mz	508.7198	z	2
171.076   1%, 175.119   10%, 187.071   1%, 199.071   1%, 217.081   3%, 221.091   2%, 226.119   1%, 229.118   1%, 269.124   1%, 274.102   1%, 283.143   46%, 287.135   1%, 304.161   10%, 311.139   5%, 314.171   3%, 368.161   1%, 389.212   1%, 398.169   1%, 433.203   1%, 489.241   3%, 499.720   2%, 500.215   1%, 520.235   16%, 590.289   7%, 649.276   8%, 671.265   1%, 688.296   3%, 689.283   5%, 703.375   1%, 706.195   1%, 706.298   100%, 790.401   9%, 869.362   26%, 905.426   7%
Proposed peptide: FYGESEER
Conf.: confident
Elemental formula: C44H61N11O17; Error: +0.4 ppm; Explained intensity: 82%; Precursor neutral mass: 1015.425 Da; Stretches of unproven order: none
Peak identities: y1 175.119, int. GE 187.071, int. ES-18 199.071, int. ES 217.081, int. YG 221.091, int. GES 274.102, a2 283.143, y2-17 287.135, y2 304.161, b2 311.139, b3 368.161, y3 433.203, y4 520.235, y5 649.276, y6 706.298, y7 869.362

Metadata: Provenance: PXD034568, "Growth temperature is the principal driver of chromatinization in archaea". Anaerobic 10-day cultures pelleted; PreOmics iST kit lysis, sonication, Trypsin/LysC digestion; 100 µg loaded. Label-free DDA on Q Exactive with nano- or micro-flow C18 LC, positive mode, HCD top-12/top-10. Sample conditions: organism: Methanomassiliicoccus luminyensis; strain: DSM 25720; material: cells; extract: whole cell extract; time: 10 days growth. Digested with trypsin. Instrument: Q Exactive, HCD.